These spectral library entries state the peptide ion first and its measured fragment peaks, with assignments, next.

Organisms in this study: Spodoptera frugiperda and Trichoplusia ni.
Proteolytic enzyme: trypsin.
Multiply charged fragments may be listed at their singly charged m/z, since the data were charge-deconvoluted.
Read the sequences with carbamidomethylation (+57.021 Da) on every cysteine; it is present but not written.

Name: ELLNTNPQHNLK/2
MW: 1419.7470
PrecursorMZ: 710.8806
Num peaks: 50
129.102 7 y(1)-H2O
136.076 24
147.113 6 y(1)
147.390 11
147.412 20
147.425 4
152.206 4
159.092 25
169.097 12
176.410 5
178.210 15
187.108 6
199.119 5
206.475 5
215.103 21
215.139 45 a(2)
225.125 5 b(2)-H2O
228.134 21
243.133 34 b(2)
252.109 6
298.151 6
328.104 5
333.148 8
333.192 100
350.151 9
374.244 7 y(3)
378.166 51
496.257 37
511.300 23 y(4)
551.924 6
553.300 7 b(5)-H2O
589.821 8 y(10)++
590.315 8
596.329 7
618.347 44
667.258 39
693.353 8
698.395 78
736.414 63 y(6)
826.450 29
833.432 6 y(7)-NH3
850.454 23 y(7)
951.507 21 y(8)
954.510 40
1049.517 6
1065.543 47 y(9)
1067.597 25
1161.602 7 y(10)-NH3
1178.622 10 y(10)
1235.685 7
Chance of being right: 0.99